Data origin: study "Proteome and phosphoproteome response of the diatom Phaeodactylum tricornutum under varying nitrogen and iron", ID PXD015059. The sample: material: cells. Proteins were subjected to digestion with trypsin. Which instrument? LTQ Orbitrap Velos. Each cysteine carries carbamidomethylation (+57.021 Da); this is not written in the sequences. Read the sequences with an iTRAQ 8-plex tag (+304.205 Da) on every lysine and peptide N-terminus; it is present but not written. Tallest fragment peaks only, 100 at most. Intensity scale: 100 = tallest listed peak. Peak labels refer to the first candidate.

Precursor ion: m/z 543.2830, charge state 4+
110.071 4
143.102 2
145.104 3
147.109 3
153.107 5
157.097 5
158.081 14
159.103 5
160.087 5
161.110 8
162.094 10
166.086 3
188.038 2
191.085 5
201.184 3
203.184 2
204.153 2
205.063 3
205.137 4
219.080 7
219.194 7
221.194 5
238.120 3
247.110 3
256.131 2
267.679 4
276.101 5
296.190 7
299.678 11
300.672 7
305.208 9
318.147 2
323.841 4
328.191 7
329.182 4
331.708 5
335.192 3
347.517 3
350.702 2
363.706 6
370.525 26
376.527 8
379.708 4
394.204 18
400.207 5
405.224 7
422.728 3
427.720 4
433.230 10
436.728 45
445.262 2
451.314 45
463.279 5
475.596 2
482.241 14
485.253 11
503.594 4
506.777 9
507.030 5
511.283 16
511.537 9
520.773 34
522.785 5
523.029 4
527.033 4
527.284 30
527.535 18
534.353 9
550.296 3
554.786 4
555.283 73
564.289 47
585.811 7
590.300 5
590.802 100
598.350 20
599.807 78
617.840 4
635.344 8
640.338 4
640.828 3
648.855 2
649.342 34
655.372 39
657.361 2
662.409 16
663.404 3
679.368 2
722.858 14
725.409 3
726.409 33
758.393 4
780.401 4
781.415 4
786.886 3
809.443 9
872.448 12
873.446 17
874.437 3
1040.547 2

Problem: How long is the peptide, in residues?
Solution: Length: 16 residues.

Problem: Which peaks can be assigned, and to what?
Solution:
mz,ion
451.314,y1 +K
598.350,y2 +M[Oxidation]
299.678,y2^2
655.372,y3 +G
328.191,y3^2
726.409,y4 +A
363.706,y4^2
873.446,y5 +M[Oxidation]
463.279,b2 +SA
300.672,b3^2 +H
657.361,b4 +G
329.182,b4^2
379.708,b5^2 +T
872.448,b6 +N
436.728,b6^2
485.253,b7^2 +P
1040.547,b8 +A
520.773,b8^2
564.289,b9^2 +S
599.807,b10^2 +A
649.342,b11^2 +V
722.858,b12^2 +M[Oxidation]
786.886,b14^2 +AG
534.353,y2-CH4SO
267.679,y2-CH4SO^2
296.190,y3-CH4SO^2
662.409,y4-CH4SO
331.708,y4-CH4SO^2
809.443,y5-CH4SO
427.720,b6-H2O^2
555.283,b9-H2O^2
590.802,b10-H2O^2
640.338,b11-H2O^2
640.828,b11-NH3^2
527.284,precursor-CH4SO^4
191.085,int. M[Oxidation]A-CO
205.063,int. GM[Oxidation]
219.080,int. M[Oxidation]A
247.110,int. VM[Oxidation]
276.101,int. M[Oxidation]AG
318.147,int. AVM[Oxidation]
110.071,imm H
527.535,precursor-CH4SO^4 M+1

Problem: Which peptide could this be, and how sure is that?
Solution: SAHGTNPASAVM[Oxidation]AGM[Oxidation]K (confidence 99%)

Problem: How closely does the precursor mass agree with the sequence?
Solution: Referenced to the computed m/z of 543.2856, the error is -4.7 ppm.